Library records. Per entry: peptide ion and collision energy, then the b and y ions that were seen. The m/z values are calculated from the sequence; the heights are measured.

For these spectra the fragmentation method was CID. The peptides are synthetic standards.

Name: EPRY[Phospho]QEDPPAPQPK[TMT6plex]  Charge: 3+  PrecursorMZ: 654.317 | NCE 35
313.620 1 b4++
349.724 49 y4++
376.276 8 y1+
377.650 1 b5++
385.242 1 y5++
433.768 3 y6++
473.328 39 y2+
482.295 100 y7++
499.684 1 b7++
539.808 25 y8++
548.211 3 b8++
596.737 5 b9++
601.387 11 y3+
604.330 5 y9++
626.233 4 b4+
632.256 41 b10++
680.782 2 b11++
698.440 25 y4+
744.811 11 b12++
769.477 2 y5+
793.338 1 b13++
866.530 3 y6+
867.924 1 y12++
916.451 1 y13++
998.362 13 b7+
1263.504 11 b10+

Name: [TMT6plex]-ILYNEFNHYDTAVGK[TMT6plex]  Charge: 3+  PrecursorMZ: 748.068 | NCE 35
343.254 9 b1+
376.276 19 y1+
433.297 90 y2+
456.338 8 b2+
491.774 1 y7++
532.366 79 y3+
560.303 18 y8++
603.403 48 y4+
617.325 45 y9++
619.402 8 b3+
630.832 100 b8++
690.859 7 y10++
704.450 72 y5+
712.364 70 b9++
733.445 15 b4+
769.878 98 b10++
812.402 17 y12++
819.477 97 y6+
820.401 70 b11++
855.920 69 b12++
862.487 32 b5+
893.934 2 y13++
905.454 70 b13++
933.965 8 b14++
950.476 13 y14++
982.541 55 y7+
1009.556 21 b6+
1119.600 6 y8+
1123.599 53 b7+
1233.642 1 y9+
1260.657 5 b8+

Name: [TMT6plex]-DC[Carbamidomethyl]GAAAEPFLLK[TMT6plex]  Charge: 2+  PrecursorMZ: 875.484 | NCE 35
345.197 8 b1+
376.276 19 y1+
488.307 2 y6++
489.360 16 y2+
505.228 4 b2+
562.249 9 b3+
602.444 10 y3+
633.286 23 b4+
703.389 3 y11++
704.323 34 b5+
749.512 5 y4+
775.361 34 b6+
846.565 100 y5+
904.403 71 b7+
975.608 15 y6+
1001.456 3 b8+
1046.645 21 y7+
1117.682 17 y8+
1148.524 11 b9+
1188.719 4 y9+
1245.740 8 y10+
1261.608 14 b10+
1374.693 12 b11+
1405.771 9 y11+

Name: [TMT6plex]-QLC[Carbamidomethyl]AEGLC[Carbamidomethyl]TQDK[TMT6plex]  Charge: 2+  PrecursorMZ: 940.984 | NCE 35
358.229 39 b1+
376.276 86 y1+
471.313 28 b2+
491.303 13 y2+
619.361 12 y3+
631.344 39 b3+
702.381 32 b4+
720.409 26 y4+
831.423 89 b5+
880.440 44 y5+
888.445 30 b6+
993.524 13 y6+
1001.529 41 b7+
1050.545 100 y7+
1161.559 27 b8+
1179.588 32 y8+
1250.625 34 y9+
1262.607 9 b9+
1390.666 11 b10+
1410.656 40 y10+
1505.693 98 b11+
1523.740 47 y11+

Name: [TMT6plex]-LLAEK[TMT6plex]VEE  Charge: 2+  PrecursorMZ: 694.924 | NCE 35
343.254 27 b1+
456.338 22 b2+
507.342 31 b5++
527.375 12 b3+
556.876 55 b6++
621.397 100 b7++
656.418 20 b4+
733.429 21 y4+
862.472 14 y5+
933.509 30 y6+
1013.676 2 b5+
1046.593 38 y7+
1112.744 1 b6+

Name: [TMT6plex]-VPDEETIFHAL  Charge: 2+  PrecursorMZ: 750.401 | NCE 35
329.239 8 b1+
340.198 8 y3+
487.266 7 y4+
541.318 11 b3+
600.350 2 y5+
649.335 95 b9++
670.361 7 b4+
684.854 100 b10++
701.398 2 y6+
799.404 5 b5+
830.441 1 y7+
900.451 9 b6+
959.483 7 y8+
1013.535 28 b7+
1160.604 55 b8+
1171.563 13 y10+

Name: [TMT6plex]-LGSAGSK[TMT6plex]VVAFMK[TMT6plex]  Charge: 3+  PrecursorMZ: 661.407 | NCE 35
343.254 10 b1+
376.276 20 y1+
400.276 4 b2+
487.308 7 b3+
507.316 15 y2+
530.332 100 b7++
558.345 7 b4+
579.866 67 b8++
615.366 14 b5+
629.400 44 b9++
640.912 9 y7++
654.385 14 y3+
664.919 15 b10++
684.428 3 y8++
702.398 3 b6+
712.939 16 y9++
725.422 57 y4+
738.453 27 b11++
748.457 10 y10++
791.973 15 y11++
803.973 17 b12++
820.484 63 y12++
824.490 26 y5+
923.559 11 y6+
1059.656 1 b7+
1158.725 1 b8+
1257.793 2 b9+
1328.830 1 b10+

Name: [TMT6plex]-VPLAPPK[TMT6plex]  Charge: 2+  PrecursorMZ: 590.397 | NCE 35
329.239 61 b1+
376.276 11 y1+
426.291 4 b2+
473.328 5 y2+
539.375 7 b3+
570.381 52 y3+
610.413 23 b4+
641.418 9 y4+
754.502 1 y5+
851.555 100 y6+

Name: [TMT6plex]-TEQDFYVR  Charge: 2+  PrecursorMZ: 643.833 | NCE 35
331.218 3 b1+
437.251 2 y3+
460.260 9 b2+
584.319 99 y4+
588.319 4 b3+
699.346 2 y5+
703.346 100 b4+
827.405 11 y6+
850.414 18 b5+
956.447 6 y7+
1013.478 21 b6+
1112.546 15 b7+

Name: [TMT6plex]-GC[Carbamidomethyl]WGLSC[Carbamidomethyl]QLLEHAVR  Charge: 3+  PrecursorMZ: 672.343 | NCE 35
241.645 9 y4++
274.187 12 y2+
287.192 4 b1+
345.224 32 y3+
362.709 9 y6++
419.251 11 y7++
447.222 14 b2+
482.283 54 y4+
483.280 25 y8++
563.295 20 y9++
606.811 68 y10++
611.326 79 y5+
633.302 25 b3+
663.353 36 y11++
690.323 64 b4+
724.410 100 y6+
784.904 7 y13++
803.407 82 b5+
835.903 32 b12++
837.494 57 y7+
871.421 46 b13++
890.439 43 b6+
920.955 48 b14++
965.553 21 y8+
1050.470 7 b7+
1125.583 7 y9+
1178.528 14 b8+
1212.615 14 y10+
1291.612 7 b9+
1404.697 4 b10+
1533.739 5 b11+

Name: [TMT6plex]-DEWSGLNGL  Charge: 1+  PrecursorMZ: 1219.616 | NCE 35
345.197 7 b1+
473.272 2 y5+
474.240 33 b2+
660.319 41 b3+
746.383 3 y7+
747.351 37 b4+
804.373 65 b5+
875.426 2 y8+
917.457 82 b6+
1031.500 100 b7+
1088.521 46 b8+

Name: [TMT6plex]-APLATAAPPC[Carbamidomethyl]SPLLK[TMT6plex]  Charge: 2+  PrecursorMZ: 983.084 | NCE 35
301.207 4 b1+
376.276 6 y1+
489.360 3 y2+
511.344 5 b3+
570.836 6 y8++
582.381 9 b4+
683.429 10 b5+
699.497 11 y4+
754.466 30 b6+
786.529 4 y5+
825.503 79 b7+
832.984 2 y14++
922.556 2 b8+
946.559 4 y6+
1043.612 8 y7+
1140.665 100 y8+
1179.639 1 b10+
1211.702 17 y9+
1266.671 3 b11+
1282.739 7 y10+
1383.787 7 y11+
1454.824 3 y12+
1476.808 1 b13+
1589.892 3 b14+
1664.961 9 y14+